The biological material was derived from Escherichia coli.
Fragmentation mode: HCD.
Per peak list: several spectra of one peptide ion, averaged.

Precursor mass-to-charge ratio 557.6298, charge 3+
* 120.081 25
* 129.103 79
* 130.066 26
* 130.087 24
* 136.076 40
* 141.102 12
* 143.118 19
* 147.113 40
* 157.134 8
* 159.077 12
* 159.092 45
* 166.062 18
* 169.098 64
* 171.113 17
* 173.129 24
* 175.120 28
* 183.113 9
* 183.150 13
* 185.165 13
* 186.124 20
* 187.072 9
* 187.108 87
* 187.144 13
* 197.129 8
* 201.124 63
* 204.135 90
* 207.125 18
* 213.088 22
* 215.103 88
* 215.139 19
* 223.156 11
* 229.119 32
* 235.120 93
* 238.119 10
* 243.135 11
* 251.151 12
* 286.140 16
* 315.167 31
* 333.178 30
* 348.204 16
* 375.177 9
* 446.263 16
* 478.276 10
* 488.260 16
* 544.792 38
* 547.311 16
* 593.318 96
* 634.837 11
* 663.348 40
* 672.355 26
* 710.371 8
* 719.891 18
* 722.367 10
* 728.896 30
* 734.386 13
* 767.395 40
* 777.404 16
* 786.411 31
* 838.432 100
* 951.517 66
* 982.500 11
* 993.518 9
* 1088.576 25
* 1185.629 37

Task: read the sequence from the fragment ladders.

Precursor record: m/z 557.6298 | charge 3+ | neutral mass 1669.868 Da.

y series | from C-terminus | start H2O + H+ (19.018):
y1 147.113: +128.095 = K
y2 204.135: +57.022 = G
y3 333.178: +129.043 = E
y4 446.263: +113.085 = L/I
y5 547.311: +101.048 = T
y6 710.371: +163.060 = Y
y7 767.395: +57.024 = G
y8 838.432: +71.037 = A
y9 951.517: +113.085 = L/I
y10 1088.576: +137.059 = H
y11 1185.629: +97.053 = P
Remaining mass between the last y ion and MH+: 485.25 = a gap, left open

So far the sequence reads [485.25 Da]PHLAGYTLEGK, with masses in place of the unread parts. I and L are not distinguished.

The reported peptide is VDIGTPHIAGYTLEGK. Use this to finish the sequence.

VDIGT accounts for the 485.25 gap (calc. 485.249).
The whole peptide comes to 1669.868 Da, against 1669.868 measured.

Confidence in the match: 0.99
Marked peaks:
838.432	y8
593.318	y11^2
235.120	internal PH
204.135	y2
215.103	b2
187.108	a2
129.103	y1-H2O
951.517	y9
201.124	internal DI-CO
136.076	Imm-Y
147.113	y1
663.348	y13-H2O^2
767.395	y7
544.792	y10^2
1185.629	y11
229.119	internal DI
786.411	y15^2
315.167	y3-H2O
728.896	y14^2
333.178	y3
672.355	y13^2
1088.576	y10
130.087	y1-NH3
186.124	y2-H2O
215.139	internal TL
143.118	internal IG-CO
207.125	internal PH-CO
719.891	y14-H2O^2
171.113	internal IG
446.263	y4
348.204	internal PHI
286.140	internal DIG
547.311	y5
777.404	y15-H2O^2
187.144	internal TL-CO
734.386	b14^2
251.151	internal HI
159.077	internal GT
634.837	y12-H2O^2
243.135	internal LE
223.156	internal HI-CO
187.072	internal EG
197.129	internal TL-H2O
710.371	y6